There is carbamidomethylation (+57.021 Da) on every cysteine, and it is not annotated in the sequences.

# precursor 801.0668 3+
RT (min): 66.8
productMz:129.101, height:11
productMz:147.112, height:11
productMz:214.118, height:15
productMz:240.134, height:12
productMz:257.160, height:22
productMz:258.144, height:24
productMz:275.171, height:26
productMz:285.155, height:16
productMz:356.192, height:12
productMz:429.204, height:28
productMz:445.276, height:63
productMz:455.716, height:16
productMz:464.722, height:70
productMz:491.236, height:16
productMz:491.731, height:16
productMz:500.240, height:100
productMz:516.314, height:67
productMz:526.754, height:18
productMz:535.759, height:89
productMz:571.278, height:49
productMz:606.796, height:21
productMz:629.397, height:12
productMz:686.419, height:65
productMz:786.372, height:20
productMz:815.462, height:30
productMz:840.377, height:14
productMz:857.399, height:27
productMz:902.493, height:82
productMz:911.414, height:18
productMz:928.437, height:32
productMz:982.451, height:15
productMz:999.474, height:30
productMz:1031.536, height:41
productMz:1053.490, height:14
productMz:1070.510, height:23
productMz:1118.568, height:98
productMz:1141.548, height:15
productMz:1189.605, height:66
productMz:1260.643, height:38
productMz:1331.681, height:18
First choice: QKAEEEAAAAAAAASESEGIAGIQK
Match confidence: very strong
Molecular formula: C99H165N29O40 | Monoisotopic mass: 2400.1769 Da | Error: +0.7 ppm | Explained intensity: 98% | Cleavages seen: 17 of 24 | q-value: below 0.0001 | Protein match: Calnexin homolog (KIW84_051818, A0A9D4WNC7) | Measured neutral mass: 2400.179 Da | Order not fixed by the main ion series: Q1-K2, A3-A8, G22-I23
Peak identities:
m/z 147.112: y1 +K
m/z 275.171: y2 +Q
m/z 445.276: y4 +GI
m/z 516.314: y5 +A
m/z 629.397: y6 +I
m/z 686.419: y7 +G
m/z 815.462: y8 +E
m/z 902.493: y9 +S
m/z 1031.536: y10 +E
m/z 1118.568: y11 +S
m/z 1189.605: y12 +A
m/z 1260.643: y13 +A
m/z 1331.681: y14 +A
m/z 257.160: b2 +QK
m/z 857.399: b8
m/z 429.204: b8++
m/z 928.437: b9 +A
m/z 464.722: b9++
m/z 999.474: b10 +A
m/z 500.240: b10++
m/z 1070.510: b11 +A
m/z 535.759: b11++
m/z 1141.548: b12 +A
m/z 571.278: b12++
m/z 606.796: b13++ +A
m/z 129.101: y1-H2O
m/z 258.144: y2-NH3
m/z 240.134: b2-NH3
m/z 840.377: b8-NH3
m/z 911.414: b9-NH3
m/z 455.716: b9-H2O++
m/z 982.451: b10-NH3
m/z 491.236: b10-H2O++
m/z 491.731: b10-NH3++
m/z 1053.490: b11-NH3
m/z 526.754: b11-H2O++
m/z 214.118: int(AAA)
m/z 285.155: int(AAAA)

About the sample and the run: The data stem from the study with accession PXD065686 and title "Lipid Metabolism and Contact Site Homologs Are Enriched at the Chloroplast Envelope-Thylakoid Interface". Sample: Lathyrus oleraceus. Experimental condition: material: chloroplast membrane fraction; extract: sucrose gradient membrane fraction, in-gel tryptic digest. Proteins were digested with trypsin. Data acquired on Orbitrap Eclipse.